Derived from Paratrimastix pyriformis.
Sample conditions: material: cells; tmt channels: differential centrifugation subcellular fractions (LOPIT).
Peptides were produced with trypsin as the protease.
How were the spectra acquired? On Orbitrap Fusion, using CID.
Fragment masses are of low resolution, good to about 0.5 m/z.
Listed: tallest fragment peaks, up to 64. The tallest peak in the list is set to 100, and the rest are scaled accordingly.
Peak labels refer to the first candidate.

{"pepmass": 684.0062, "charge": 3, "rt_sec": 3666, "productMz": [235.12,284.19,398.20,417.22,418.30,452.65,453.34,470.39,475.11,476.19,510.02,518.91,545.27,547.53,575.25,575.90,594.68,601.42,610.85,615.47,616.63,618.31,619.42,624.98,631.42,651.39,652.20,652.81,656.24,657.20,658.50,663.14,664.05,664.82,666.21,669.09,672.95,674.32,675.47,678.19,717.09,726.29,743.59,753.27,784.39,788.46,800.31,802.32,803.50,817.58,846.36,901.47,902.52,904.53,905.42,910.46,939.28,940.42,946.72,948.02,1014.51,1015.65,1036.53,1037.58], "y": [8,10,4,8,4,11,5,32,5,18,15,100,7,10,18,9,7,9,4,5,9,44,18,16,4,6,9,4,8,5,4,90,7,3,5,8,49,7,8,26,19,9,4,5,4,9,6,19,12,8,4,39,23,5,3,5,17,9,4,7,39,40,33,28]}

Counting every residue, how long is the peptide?
Residue count: 17.

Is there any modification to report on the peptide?
Yes (a TMT 6/10/11-plex tag on the N-terminus).

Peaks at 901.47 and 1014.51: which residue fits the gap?
The residue matching the gap of 113.04 is leucine or isoleucine (L/I), residue mass 113.08.

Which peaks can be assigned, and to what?
- y4, 417.22
- y5, 545.27
- y7, 802.32
- y8(2+), 470.39
- y9, 1036.53
- y9(2+), 518.91
- y10(2+), 575.25
- y13(2+), 717.09
- b2, 476.19
- b4, 618.31
- b7, 901.47
- b8, 1014.51
- b10(2+), 624.98
- b12(2+), 753.27
- b13(2+), 817.58
- y7-H2O, 784.39
- b9-H2O(2+), 547.53
- prec-H2O(3+), 678.19
- b4+i, 619.42
- y7+i, 803.50
- b7+i, 902.52

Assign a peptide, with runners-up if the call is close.
(tmt)-MDAAPGELPHEQQGQGR [99%]